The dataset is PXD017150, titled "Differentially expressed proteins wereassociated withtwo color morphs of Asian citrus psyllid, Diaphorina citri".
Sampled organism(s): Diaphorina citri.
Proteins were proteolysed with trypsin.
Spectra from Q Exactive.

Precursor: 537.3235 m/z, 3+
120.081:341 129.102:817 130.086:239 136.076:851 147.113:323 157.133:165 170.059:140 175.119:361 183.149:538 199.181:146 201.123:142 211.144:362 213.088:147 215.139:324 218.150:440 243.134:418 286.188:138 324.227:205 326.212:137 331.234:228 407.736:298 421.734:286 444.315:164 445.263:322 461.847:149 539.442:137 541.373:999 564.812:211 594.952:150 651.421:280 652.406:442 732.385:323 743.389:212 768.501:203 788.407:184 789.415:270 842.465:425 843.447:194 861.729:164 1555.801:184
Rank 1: KKELEDVVQPIIAK (confidence 99%)
Calculated monoisotopic mass: 1608.9451 Da
Precursor mass error: +2.2 ppm
Intensity explained: 56%
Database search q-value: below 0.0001
From protein: LOW QUALITY PROTEIN: endoplasmic reticulum chaperone BiP-like (LOC103513817, A0A1S3D8X3)
Residues: 628-641
Taxon: Diaphorina citri
Residues whose order the peaks leave open: E3-D6, V8-Q9
Explained peaks:
147.113	y1+
218.150	y2+
331.234	y3+
444.315	y4+
541.373	y5+
768.501	y7+
129.102	b2++
743.389	b6+
842.465	b7+
421.734	b7++
130.086	y1-NH3+
201.123	y2-NH3+
652.406	y6-NH3+
183.149	PI-CO internal
211.144	PI internal
215.139	EL-CO internal
243.134	EL internal
324.227	PII internal